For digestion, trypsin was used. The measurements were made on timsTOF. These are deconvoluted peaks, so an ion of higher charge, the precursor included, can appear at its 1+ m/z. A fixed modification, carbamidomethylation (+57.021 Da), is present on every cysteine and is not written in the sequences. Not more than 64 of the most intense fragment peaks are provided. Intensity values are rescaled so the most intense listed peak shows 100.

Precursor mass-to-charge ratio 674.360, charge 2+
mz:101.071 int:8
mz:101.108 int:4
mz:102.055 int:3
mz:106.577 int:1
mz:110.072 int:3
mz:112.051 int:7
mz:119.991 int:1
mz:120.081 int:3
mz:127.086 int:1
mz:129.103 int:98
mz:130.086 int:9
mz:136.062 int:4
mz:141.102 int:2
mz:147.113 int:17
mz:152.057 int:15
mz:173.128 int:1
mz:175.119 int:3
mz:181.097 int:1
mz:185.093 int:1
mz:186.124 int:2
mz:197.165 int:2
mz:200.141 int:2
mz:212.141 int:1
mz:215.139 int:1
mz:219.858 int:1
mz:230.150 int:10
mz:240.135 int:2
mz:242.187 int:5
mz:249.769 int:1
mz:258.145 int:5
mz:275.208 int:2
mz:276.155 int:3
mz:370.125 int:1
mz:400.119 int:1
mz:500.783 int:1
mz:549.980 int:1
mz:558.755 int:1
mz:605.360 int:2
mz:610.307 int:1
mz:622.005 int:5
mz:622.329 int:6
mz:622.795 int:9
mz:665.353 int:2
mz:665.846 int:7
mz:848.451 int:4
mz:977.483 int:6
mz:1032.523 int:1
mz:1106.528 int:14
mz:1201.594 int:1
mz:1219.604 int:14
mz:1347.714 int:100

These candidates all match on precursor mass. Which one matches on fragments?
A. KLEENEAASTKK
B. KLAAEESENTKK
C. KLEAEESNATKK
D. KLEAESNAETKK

Option: A; peptide: KLEENEAASTKK. Counting the matched b and y ions gives 10 for A, 7 for B, 8 for C and 8 for D.

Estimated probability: 0.99
Ion assignments: {"101.108": "a1", "102.055": "imm. E", "129.103": "y1-H2O", "130.086": "y1-NH3", "147.113": "y1", "242.187": "b2", "275.208": "y2", "605.360": "y6", "610.307": "y11^2", "665.353": "precursor-H2O^2", "665.846": "precursor-NH3^2", "848.451": "y8", "977.483": "y9", "1106.528": "y10", "1201.594": "b11", "1219.604": "y11", "1347.714": "precursor"}